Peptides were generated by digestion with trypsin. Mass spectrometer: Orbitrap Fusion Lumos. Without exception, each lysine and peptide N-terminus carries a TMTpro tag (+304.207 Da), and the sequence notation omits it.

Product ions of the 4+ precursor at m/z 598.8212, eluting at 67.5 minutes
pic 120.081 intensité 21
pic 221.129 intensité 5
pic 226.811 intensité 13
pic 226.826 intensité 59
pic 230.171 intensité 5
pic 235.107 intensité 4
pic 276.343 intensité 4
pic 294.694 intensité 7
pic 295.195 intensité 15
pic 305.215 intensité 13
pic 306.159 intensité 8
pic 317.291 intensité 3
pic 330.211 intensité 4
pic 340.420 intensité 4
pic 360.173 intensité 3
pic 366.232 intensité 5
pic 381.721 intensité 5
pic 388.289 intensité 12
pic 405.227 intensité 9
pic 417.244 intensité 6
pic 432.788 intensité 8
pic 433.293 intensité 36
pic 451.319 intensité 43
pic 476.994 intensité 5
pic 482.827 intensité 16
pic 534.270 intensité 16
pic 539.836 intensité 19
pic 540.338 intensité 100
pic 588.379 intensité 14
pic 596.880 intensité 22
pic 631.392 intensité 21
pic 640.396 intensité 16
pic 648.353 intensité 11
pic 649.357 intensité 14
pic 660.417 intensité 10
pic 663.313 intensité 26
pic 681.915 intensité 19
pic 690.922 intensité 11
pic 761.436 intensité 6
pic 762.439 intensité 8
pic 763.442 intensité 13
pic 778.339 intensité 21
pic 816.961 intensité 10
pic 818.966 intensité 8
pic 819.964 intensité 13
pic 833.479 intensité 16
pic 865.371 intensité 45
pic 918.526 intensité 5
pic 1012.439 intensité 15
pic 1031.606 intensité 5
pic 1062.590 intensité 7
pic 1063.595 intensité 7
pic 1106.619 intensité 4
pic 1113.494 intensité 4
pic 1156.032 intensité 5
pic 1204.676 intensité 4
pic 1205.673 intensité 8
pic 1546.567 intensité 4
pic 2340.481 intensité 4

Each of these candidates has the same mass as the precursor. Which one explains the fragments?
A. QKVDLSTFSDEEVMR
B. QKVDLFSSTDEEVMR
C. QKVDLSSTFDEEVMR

A (QKVDLSTFSDEEVMR).

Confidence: very strong, 99%
Fragment annotation:
* 120.081 = imm(F)
* 235.107 = internal FS
* 305.215 = tag ion
* 306.159 = y2
* 405.227 = y3
* 433.293 = b2++
* 482.827 = b3++
* 534.270 = y4
* 540.338 = b4++
* 596.880 = b5++
* 631.392 = b6-H2O++
* 640.396 = b6++
* 663.313 = y5
* 681.915 = b7-H2O++
* 690.922 = b7++
* 778.339 = y6
* 865.371 = y7
* 1012.439 = y8
* 1113.494 = y9